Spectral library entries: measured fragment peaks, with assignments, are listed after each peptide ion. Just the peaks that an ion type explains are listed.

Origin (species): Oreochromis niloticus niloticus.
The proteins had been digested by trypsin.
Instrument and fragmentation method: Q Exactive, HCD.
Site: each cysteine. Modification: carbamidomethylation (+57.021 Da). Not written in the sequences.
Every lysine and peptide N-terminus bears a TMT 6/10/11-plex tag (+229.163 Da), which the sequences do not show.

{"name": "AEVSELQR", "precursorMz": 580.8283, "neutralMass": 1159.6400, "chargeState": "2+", "mz_values": [101.072, 102.056, 112.087, 158.093, 175.119, 230.170, 273.213, 301.209, 416.263, 430.251, 529.320, 616.350, 717.402, 731.407, 745.397, 858.481, 986.533], "intensity_values": [22, 13, 6, 16, 81, 100, 12, 6, 17, 23, 6, 6, 6, 7, 36, 21, 5], "ion": ["imm(Q)", "imm(E)", "imm(R-17)", "y(1)-17", "y(1)", "tag ion", "a(1)", "b(1)", "y(3)", "b(2)", "b(3)", "b(4)", "a(5)", "y(6)", "b(5)", "b(6)", "b(7)"]}
Assignment confidence: 0.99

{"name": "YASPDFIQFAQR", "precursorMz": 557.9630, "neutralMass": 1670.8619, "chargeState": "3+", "mz_values": [101.072, 120.081, 136.076, 175.119, 200.103, 213.087, 230.171, 286.152, 303.178, 347.173, 357.189, 374.215, 393.235, 464.272, 521.285, 533.294, 551.304, 632.318, 649.344, 763.384, 882.457, 910.450], "intensity_values": [10, 100, 7, 19, 5, 10, 21, 6, 6, 4, 5, 14, 10, 12, 28, 5, 28, 9, 34, 64, 7, 19], "ion": ["imm(Q)", "imm(F)", "imm(Y)", "y(1)", "int. AQ", "int. PD", "tag ion", "y(2)-17", "y(2)", "int. QFA", "y(3)-17", "y(3)", "b(1)", "b(2)", "y(4)", "b(3)-18", "b(3)", "y(5)-17", "y(5)", "b(5)", "a(6)", "b(6)"]}
Assignment confidence: 0.99

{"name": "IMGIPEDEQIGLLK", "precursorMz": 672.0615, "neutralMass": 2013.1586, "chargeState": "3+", "mz_values": [101.071, 102.055, 171.113, 199.107, 217.081, 227.102, 230.170, 240.097, 245.076, 258.108, 315.259, 342.129, 343.254, 373.135, 376.275, 471.171, 474.294, 489.359, 531.316, 599.230, 602.443, 616.405, 644.400, 659.465, 772.549, 870.494, 985.521, 1114.563, 1242.622], "intensity_values": [15, 8, 3, 10, 5, 16, 27, 6, 11, 3, 6, 36, 13, 3, 57, 18, 8, 46, 42, 15, 13, 24, 100, 66, 13, 10, 13, 9, 6], "ion": ["imm(Q)", "imm(E)", "int. GI", "int. PE-28", "int. ED-28", "int. PE", "tag ion", "int. EQ-18", "int. ED", "int. EQ", "a(1)", "int. PED", "b(1)", "int. DEQ", "y(1)", "int. PEDE", "b(2)", "y(2)", "b(3)", "int. PEDEQ", "y(3)", "a(4)", "b(4)", "y(4)", "y(5)", "b(6)", "b(7)", "b(8)", "b(9)"]}
Assignment confidence: 0.99